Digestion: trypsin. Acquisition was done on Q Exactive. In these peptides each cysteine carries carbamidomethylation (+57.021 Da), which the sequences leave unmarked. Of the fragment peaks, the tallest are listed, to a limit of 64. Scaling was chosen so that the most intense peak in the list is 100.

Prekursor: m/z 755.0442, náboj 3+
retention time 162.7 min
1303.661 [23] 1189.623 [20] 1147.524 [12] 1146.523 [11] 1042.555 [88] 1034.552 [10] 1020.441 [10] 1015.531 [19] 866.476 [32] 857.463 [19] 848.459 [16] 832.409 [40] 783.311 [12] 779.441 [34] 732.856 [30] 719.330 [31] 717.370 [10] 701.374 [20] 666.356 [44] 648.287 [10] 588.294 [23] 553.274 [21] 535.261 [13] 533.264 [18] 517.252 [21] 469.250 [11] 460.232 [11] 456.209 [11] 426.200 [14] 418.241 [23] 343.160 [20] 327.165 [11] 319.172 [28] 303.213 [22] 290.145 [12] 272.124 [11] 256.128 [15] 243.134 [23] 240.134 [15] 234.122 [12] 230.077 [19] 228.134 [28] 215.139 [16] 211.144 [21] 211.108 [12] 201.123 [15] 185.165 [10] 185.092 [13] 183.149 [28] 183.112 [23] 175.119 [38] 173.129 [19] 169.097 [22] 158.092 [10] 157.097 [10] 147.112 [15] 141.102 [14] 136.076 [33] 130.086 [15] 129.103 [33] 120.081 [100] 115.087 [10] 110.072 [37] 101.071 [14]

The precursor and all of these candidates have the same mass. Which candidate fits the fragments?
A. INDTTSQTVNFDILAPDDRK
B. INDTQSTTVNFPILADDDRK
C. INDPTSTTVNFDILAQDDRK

Answer: B
Series b and y, matched ions: 9 for A, 12 for B and 7 for C.

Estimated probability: 0.99
Annotated peaks: 101.071 Imm-Q, 120.081 Imm-F, 129.103 y1-H2O, 130.086 y1-NH3, 147.112 y1, 211.108 b2-NH3, 228.134 b2, 303.213 y2, 343.160 b3, 418.241 y3, 426.200 b4-H2O, 533.264 y4, 648.287 y5, 719.330 y6, 832.409 y7, 1042.555 y9, 1189.623 y10, 1303.661 y11